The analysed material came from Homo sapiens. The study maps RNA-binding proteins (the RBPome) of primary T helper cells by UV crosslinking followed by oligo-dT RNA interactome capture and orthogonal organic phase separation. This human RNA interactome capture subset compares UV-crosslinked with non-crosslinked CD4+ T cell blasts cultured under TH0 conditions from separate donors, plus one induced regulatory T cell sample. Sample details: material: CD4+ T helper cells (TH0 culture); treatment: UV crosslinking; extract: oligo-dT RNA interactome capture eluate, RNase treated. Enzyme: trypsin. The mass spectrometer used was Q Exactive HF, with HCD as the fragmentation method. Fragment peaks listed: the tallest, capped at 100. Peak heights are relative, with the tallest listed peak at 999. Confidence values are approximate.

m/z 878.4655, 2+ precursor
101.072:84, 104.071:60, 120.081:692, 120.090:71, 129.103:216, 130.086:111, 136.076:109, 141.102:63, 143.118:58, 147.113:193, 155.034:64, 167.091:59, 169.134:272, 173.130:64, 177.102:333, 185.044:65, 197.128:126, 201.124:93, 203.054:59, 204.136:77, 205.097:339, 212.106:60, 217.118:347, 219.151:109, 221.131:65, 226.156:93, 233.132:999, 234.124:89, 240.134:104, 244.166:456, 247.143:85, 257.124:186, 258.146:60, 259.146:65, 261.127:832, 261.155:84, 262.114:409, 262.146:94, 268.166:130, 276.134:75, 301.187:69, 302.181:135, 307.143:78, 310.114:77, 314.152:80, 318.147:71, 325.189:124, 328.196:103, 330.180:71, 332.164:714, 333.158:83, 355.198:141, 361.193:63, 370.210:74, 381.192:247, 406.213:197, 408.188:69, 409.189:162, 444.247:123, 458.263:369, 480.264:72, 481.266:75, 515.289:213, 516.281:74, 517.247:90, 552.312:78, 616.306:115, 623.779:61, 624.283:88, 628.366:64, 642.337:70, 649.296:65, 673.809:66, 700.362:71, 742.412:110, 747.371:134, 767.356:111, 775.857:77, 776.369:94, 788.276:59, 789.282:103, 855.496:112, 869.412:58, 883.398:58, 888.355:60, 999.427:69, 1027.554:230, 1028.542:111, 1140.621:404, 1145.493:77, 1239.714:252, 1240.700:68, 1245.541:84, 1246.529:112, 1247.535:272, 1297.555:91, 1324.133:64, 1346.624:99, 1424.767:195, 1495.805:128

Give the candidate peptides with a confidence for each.
M[Oxidation]IAGQVLD[Carbamidomethyl]INLAAEPK - 90%

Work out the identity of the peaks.
101.072 [imm Q]; 129.103 [y1-H2O]; 130.086 [y1-NH3]; 147.113 [y1]; 197.128 [b2-CH4SO]; 226.156 [y2-H2O]; 233.132 [a2]; 244.166 [y2]; 257.124 [internal AGQ]; 261.127 [b2]; 268.166 [b3-CH4SO]; 314.152 [b3-H2O]; 325.189 [b4-CH4SO]; 332.164 [b3]; 355.198 [y3-H2O]; 370.210 [internal IAGQ]; 444.247 [y4]; 515.289 [y5]; 517.247 [b5]; 552.312 [b6-CH4SO]; 616.306 [b6]; 628.366 [y6]; 742.412 [y7]; 855.496 [y8]; 1027.554 [y9]; 1140.621 [y10]; 1239.714 [y11]; 1424.767 [y13]; 1495.805 [y14]

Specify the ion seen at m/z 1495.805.
m/z 1495.805 is identified as y14, representing the last 14 residues (AGQVLDINLAAEPK), charge 1+.

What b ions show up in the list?
b2, b3, b5 and b6.

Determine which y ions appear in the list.
y1, y2, y4, y5, y6, y7, y8, y9, y10, y11, y13 and y14.